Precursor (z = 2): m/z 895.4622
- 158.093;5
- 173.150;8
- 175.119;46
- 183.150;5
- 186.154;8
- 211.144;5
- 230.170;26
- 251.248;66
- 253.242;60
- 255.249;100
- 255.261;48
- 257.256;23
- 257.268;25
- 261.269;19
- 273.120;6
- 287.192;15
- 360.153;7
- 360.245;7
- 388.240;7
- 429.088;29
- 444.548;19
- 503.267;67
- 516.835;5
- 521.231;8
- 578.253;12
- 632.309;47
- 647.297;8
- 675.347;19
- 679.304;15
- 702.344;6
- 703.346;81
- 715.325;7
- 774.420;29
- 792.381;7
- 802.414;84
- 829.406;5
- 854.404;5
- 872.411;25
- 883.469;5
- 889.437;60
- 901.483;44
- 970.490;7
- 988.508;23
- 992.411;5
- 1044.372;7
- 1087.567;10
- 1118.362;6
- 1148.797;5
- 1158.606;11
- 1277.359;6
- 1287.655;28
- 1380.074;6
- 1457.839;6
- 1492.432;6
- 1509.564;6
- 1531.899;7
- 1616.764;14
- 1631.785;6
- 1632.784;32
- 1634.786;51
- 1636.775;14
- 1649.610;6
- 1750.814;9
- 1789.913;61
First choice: [TMT6plex]-GTDEAVVPLTGGSSDR
Match probability: 0.99
Competing matches: n/a
Modified residues: a TMT 6/10/11-plex tag on the N-terminus
Molecular formula: C71[13C]4H125N20[15N]O29
Monoisotopic mass: 1788.9057 Da
Precursor error: +2.3 ppm
Intensity explained: 55%
Measured neutral mass: 1788.910 Da
Residues the ladder does not order: G12-D15
Assigned peaks: 175.12 (y1); 521.23 (y5); 578.25 (y6); 679.30 (y7); 792.38 (y8); 889.44 (y9); 988.51 (y10); 1087.57 (y11); 1158.61 (y12); 1287.66 (y13); 287.19 (b1); 388.24 (b2); 503.27 (b3); 632.31 (b4); 703.35 (b5); 802.41 (b6); 901.48 (b7); 158.09 (y1-NH3); 273.12 (y2-NH3); 360.15 (y3-NH3); 872.41 (y9-NH3); 970.49 (y10-H2O); 883.47 (b7-H2O); 360.25 (a2); 675.35 (a5); 774.42 (a6); 1789.91 (p); 183.15 (int. PL-CO); 211.14 (int. PL); 230.17 (whole tag)

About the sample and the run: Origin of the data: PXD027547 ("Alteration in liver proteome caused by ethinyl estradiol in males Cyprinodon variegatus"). Species of origin: Cyprinodon variegatus. The sample: run type: fraction series; material: liver; sex: male; TMT mix: 5 ethinyl estradiol 100 ng/L pools and 5 solvent control (DMSO) pools; time: 7 days exposure. Digestion of the proteins employed trypsin. Analysis was carried out on LTQ Orbitrap Elite.